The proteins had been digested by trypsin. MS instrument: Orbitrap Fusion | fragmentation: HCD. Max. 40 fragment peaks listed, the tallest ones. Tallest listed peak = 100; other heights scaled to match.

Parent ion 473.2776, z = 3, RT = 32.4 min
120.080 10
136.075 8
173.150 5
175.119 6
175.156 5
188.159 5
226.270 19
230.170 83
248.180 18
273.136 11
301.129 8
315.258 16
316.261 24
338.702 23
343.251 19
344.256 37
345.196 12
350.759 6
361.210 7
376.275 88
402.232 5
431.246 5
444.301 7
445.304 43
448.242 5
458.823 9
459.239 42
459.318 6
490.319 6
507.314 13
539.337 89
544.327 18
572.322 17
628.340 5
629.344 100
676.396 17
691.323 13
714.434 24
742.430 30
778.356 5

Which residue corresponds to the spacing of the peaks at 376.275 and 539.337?
Gap 163.062: tyrosine (Y), residue mass 163.063.

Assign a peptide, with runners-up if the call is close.
#1 (tmt)-DNLGIHYK(tmt) [0.99]

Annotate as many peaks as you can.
[(629.344, "b4"), (539.337, "y2"), (376.275, "y1"), (230.170, "intact tag"), (459.239, "b2"), (742.430, "b5"), (714.434, "a5"), (338.702, "y3++"), (544.327, "a3"), (572.322, "b3"), (676.396, "y3"), (345.196, "b1"), (273.136, "int. HY-CO"), (136.075, "imm. Y"), (301.129, "int. HY"), (431.246, "a2")]

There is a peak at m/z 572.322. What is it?
Peak at m/z 572.322, assigned b3: the first 3 residues (DNL), charge 1+.

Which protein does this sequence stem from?
A-kinase anchor protein 9 (AKAP9, Q99996), residues 657 to 664.